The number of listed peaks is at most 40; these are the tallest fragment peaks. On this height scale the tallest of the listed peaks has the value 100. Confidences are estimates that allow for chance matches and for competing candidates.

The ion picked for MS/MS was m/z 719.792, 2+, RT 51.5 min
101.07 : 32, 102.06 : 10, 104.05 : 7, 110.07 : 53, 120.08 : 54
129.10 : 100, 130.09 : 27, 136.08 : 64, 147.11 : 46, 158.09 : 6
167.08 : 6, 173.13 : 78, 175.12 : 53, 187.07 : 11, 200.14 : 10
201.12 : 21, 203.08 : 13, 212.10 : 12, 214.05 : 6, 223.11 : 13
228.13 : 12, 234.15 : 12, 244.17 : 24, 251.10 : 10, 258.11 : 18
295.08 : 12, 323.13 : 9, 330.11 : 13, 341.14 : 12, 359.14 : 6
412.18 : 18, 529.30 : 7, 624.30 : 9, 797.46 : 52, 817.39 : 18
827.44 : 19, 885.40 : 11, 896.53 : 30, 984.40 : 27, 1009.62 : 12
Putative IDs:
  M(+15.99)M(+15.99)QMGGFGFDASK (0.55)
  MM(+15.99)QM(+15.99)GGFGFDASK (0.20)
  M(+15.99)MQM(+15.99)GGFGFDASK (0.10)
Positional isomers that this scan does not fully resolve.
Organism: Arabidopsis thaliana
Measured neutral mass: 1437.569 Da
Fragment matches under the best match: y1-H2O+ 129.10 | imm(F) 120.08 | y1+ 147.11 | imm(Q) 101.07 | y1-NH3+ 130.09 | b2+ 295.08 | y2+ 234.15 | y9+ 885.40 | y6+ 624.30 | imm(M) 104.05 | b3-CH4SO+ 359.14

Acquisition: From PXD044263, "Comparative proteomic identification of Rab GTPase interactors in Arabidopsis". The sample material stems from Arabidopsis thaliana. Conditions of this sample: strain: Col-0; material: roots; treatment: naphthyl acetic acid; dose: 5 µM; time: 3 days after treatment (17 days growth); medium: 0.3x Murashige and Skoog, 1% sucrose, liquid; extract: anti-GFP co-immunoprecipitation of crosslinked microsomes. The sample was digested using trypsin. Measured on Q Exactive.